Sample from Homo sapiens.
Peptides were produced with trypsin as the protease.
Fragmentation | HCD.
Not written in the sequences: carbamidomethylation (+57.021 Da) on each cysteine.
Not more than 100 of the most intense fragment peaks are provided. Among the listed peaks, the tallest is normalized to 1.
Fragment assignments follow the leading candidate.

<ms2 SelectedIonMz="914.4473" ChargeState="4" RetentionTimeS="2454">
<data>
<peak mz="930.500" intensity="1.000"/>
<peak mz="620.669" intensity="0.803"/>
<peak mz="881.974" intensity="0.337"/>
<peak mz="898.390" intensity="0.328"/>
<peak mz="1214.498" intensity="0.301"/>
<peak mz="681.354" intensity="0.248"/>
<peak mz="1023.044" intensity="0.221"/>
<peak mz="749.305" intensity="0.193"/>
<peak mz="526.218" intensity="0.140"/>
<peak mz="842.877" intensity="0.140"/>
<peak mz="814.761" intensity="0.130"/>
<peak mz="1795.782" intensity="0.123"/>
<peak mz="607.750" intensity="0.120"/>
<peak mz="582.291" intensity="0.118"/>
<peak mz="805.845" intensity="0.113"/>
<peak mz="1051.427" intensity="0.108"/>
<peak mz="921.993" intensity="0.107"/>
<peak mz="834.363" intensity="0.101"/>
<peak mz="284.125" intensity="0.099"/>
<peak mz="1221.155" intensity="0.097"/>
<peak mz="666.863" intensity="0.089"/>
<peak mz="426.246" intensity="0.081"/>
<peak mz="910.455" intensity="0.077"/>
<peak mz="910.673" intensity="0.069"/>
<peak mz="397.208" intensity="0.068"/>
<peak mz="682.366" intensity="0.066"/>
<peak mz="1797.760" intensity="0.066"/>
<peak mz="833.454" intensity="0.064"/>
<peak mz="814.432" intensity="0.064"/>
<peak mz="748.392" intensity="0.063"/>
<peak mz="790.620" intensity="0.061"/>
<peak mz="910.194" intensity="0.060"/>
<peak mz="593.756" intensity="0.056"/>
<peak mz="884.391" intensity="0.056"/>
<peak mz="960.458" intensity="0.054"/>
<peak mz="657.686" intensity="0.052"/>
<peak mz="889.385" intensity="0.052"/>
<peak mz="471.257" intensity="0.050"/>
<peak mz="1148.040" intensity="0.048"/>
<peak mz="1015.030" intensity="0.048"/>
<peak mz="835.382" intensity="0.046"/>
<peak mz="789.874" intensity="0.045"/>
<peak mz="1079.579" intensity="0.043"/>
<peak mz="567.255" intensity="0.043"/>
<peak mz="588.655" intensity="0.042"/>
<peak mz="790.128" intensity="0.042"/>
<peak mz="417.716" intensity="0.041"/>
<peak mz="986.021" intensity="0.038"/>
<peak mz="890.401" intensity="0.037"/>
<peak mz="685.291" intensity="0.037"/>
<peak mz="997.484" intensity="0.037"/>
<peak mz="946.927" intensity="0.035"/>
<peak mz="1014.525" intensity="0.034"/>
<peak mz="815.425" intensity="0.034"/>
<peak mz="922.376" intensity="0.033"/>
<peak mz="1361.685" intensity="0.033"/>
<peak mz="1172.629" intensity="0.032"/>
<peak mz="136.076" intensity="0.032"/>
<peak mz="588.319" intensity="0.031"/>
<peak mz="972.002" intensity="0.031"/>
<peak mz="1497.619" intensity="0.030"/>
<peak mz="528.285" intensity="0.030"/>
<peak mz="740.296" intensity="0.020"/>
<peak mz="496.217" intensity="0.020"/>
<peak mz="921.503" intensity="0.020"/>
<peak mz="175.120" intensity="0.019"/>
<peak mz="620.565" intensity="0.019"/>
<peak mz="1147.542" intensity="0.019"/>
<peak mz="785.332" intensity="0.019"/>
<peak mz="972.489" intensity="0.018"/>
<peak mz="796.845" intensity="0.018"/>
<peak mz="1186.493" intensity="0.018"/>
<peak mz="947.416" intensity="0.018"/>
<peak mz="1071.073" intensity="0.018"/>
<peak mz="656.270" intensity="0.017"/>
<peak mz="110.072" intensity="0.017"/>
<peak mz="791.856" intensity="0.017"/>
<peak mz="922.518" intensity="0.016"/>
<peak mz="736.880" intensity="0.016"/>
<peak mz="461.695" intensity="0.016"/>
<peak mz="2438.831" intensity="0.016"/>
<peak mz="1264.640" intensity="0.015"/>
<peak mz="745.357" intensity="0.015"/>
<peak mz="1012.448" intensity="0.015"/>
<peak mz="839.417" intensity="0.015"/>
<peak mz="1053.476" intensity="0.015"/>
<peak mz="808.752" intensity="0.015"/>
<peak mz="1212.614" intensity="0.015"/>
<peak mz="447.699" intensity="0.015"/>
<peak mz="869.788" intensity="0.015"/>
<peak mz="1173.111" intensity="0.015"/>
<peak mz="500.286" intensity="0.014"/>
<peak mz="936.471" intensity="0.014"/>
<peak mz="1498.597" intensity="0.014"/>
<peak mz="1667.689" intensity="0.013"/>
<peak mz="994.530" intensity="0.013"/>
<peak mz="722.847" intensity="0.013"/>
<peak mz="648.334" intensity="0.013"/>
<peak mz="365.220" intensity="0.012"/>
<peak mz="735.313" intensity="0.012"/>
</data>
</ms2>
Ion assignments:
- 175.120: y(1)+
- 666.863: y(13)++
- 748.392: y(14)++
- 833.454: y(16)++
- 881.974: y(17)++
- 588.319: y(17)+++
- 930.500: y(18)++
- 620.669: y(18)+++
- 994.530: y(19)++
- 1023.044: y(20)++
- 682.366: y(20)+++
- 1079.579: y(21)++
- 1172.629: y(23)++
- 1221.155: y(24)++
- 814.432: y(24)+++
- 496.217: b(5)+
- 567.255: b(6)+
- 284.125: b(6)++
- 785.332: b(8)+
- 922.376: b(9)+
- 461.695: b(9)++
- 1051.427: b(10)+
- 526.218: b(10)++
- 1214.498: b(11)+
- 607.750: b(11)++
- 656.270: b(12)++
- 1497.619: b(14)+
- 749.305: b(14)++
- 805.845: b(15)++
- 1667.689: b(16)+
- 834.363: b(16)++
- 1795.782: b(17)+
- 898.390: b(17)++
- 946.927: b(18)++
- 500.286: y(5)-NH3+
- 921.503: y(18)-H2O++
- 921.993: y(18)-NH3++
- 986.021: y(19)-NH3++
- 1014.525: y(20)-NH3++
- 1071.073: y(21)-NH3++
- 1212.614: y(24)-NH3++
- 740.296: b(14)-H2O++
- 796.845: b(15)-H2O++
- 889.385: b(17)-H2O++
- 1186.493: a(11)+
- 910.194: p-NH3++++
- 365.220: PPGL internal
- 397.208: PGEL internal
- 528.285: PPGLY internal
- 582.291: PGELGQ internal
- 110.072: immonium H
- 136.076: immonium Y
- 588.655: y(17)+++ M+1
- 814.761: y(24)+++ M+1
- 1015.030: y(20)-NH3++ M+1
Leading candidate: ATGEHASMHEYPGELGQPPGLYPSSHPPGRAGTLR
Match probability: 0.90
Formula: C159H240N48O50S
Monoisotopic mass: 3653.7434 Da
Bond coverage: 16 of 34
Source protein: Voltage-dependent L-type calcium channel subunit beta-1 (CACNB1, Q02641)
Protein positions: 458-492
Protein's organism: Homo sapiens
Neutral mass: 3653.760 Da